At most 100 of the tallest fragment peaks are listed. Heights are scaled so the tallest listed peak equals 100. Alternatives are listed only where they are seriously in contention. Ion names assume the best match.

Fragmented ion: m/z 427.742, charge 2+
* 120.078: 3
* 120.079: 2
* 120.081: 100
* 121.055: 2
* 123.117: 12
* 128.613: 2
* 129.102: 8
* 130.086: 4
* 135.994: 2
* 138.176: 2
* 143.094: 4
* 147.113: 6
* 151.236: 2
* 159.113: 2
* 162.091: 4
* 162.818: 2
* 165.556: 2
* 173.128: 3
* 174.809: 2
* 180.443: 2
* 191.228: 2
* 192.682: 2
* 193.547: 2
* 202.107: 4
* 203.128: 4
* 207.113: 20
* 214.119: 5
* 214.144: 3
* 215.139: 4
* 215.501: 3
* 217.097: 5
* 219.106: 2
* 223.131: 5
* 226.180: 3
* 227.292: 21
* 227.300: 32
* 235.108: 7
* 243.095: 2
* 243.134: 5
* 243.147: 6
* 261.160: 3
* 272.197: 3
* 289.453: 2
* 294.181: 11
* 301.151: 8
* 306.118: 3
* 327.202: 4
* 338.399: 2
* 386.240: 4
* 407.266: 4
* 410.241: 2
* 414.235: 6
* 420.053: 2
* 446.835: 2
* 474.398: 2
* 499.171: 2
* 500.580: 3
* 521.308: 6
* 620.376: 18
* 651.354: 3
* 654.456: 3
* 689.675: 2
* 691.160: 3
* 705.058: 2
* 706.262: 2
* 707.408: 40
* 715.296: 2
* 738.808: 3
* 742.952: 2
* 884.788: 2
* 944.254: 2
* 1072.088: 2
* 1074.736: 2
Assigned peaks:
  120.081 imm. F
  129.102 y1-18
  130.086 y1-17
  147.113 y1
  207.113 a2
  214.119 internal VN
  217.097 b2-18
  235.108 b2
  261.160 y4^2
  294.181 y2
  301.151 internal SVN
  327.202 internal VNI
  407.266 y3
  414.235 internal SVNI
  521.308 y4
  620.376 y5
  707.408 y6
Best match: FSVNIFK (very strong)
Protein match: Lysosome-associated membrane glycoprotein 1 (LAMP1, P11279); Protein positions: 350-356; Termini: one end was not made by the enzyme

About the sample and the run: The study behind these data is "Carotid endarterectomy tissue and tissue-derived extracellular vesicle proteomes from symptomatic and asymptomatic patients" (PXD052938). Species of origin: Homo sapiens. The digest was prepared with trypsin. Mass spectrometer Orbitrap Exploris 480, fragmentation HCD.